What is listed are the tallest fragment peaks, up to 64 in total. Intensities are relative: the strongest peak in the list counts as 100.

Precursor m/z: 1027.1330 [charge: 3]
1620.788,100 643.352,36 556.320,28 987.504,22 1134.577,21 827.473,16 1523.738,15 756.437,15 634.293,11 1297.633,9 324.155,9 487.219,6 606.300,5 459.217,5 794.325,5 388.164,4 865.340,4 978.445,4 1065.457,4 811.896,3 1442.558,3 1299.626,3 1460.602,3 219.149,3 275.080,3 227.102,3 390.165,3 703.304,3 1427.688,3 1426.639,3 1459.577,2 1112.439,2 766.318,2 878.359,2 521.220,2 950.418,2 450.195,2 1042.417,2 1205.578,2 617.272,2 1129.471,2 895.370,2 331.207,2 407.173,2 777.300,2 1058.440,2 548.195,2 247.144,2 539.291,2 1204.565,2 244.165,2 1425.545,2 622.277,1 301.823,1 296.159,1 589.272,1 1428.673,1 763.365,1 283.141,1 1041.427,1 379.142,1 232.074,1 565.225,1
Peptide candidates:
1. FVC[Carbamidomethyl]NLC[Carbamidomethyl]TYANDTPPEYFC[Carbamidomethyl]ALSPQGVR (prob. 0.99)
Mods: carbamidomethylation on C3, carbamidomethylation on C6 and carbamidomethylation on C18
Chemical formula: C135H199N35O42S3
Mass error: +3.2 ppm
Share of listed intensity explained: 85%
Bond coverage: 18 of 25
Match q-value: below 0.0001
Source protein: Uncharacterized protein (SMACR_05922, A0A8S9A0C2)
Location: 356-381
Precursor neutral mass: 3078.377 Da
Order not shown by the fragments: F1-V2, N10-T12, P14-E15, P22-Q23, G24-R26
Peak identities: 1620.788 -> y14, 643.352 -> y6, 556.320 -> y5, 987.504 -> y9, 1134.577 -> y10, 827.473 -> y8, 1523.738 -> y13, 756.437 -> y7, 634.293 -> b5, 1297.633 -> y11, 324.155 -> int. PPE, 487.219 -> int. PPEY, 794.325 -> b6, 388.164 -> int. C[Carbamidomethyl]NL, 1442.558 -> b12-17, 219.149 -> a2, 275.080 -> int. C[Carbamidomethyl]N, 227.102 -> int. PE, 390.165 -> int. PEY, 1459.577 -> b12, 1112.439 -> b9-17, 878.359 -> b7-17, 521.220 -> b4, 450.195 -> int. TYAN, 617.272 -> b5-17, 1129.471 -> b9, 895.370 -> b7, 331.207 -> y3, 407.173 -> b3, 777.300 -> b6-17, 1058.440 -> b8, 548.195 -> int. C[Carbamidomethyl]NLC[Carbamidomethyl], 247.144 -> b2, 539.291 -> y5-17, 296.159 -> int. TPP, 283.141 -> int. PQG, 1041.427 -> b8-17, 379.142 -> int. FC[Carbamidomethyl]A, 232.074 -> int. C[Carbamidomethyl]A

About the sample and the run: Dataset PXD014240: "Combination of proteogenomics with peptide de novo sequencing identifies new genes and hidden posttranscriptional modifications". Sample from Sordaria macrospora. Sample details: strain: R19027 (wild type); genotype: wild type; genome: PRJNA391581; material: mycelium; time: 7 days; medium: BMM liquid medium; method: trypsin digestion, pH 8. Proteolysis was carried out with trypsin.